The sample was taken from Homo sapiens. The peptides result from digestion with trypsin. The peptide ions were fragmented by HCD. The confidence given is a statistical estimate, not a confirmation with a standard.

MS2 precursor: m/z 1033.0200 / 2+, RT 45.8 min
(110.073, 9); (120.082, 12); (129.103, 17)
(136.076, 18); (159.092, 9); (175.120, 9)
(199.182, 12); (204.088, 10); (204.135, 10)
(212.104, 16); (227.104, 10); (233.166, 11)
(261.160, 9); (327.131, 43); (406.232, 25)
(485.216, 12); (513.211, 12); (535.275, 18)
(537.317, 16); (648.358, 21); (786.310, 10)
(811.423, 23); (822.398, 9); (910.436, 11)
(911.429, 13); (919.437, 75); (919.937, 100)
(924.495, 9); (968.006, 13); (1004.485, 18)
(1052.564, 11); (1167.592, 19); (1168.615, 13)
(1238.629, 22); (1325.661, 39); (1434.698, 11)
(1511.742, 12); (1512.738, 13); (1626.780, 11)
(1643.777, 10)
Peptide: LLPNDWSADQLYLETTGK picked at isotope +1 (confidence 85%)
Bonds covered: 12 of 17
Protein match: 2-phosphoxylose phosphatase 1 (PXYLP1, Q8TE99)
Location: 190-207
Measured neutral mass: 2064.025 Da (M+1 peak)
Order not fixed by the main ion series: P3-N4, Q10-L11, G17-K18
Peaks accounted for: 919.94: y16 2+ iso1, 919.44: y16 2+, 327.13: PND internal, 1325.66: y12, 406.23: y4, 811.42: y7, 1238.63: y11, 648.36: y6, 1167.59: y10, 535.28: y5, 136.08: imm(Y), 129.10: y1-H2O, 212.10: PN internal, 1512.74: b13-NH3, 513.21: PNDW internal, 199.18: a2, 1511.74: y13, 1052.56: y9, 910.44: y16-H2O 2+, 1626.78: y14, 204.14: y2, 159.09: imm(W)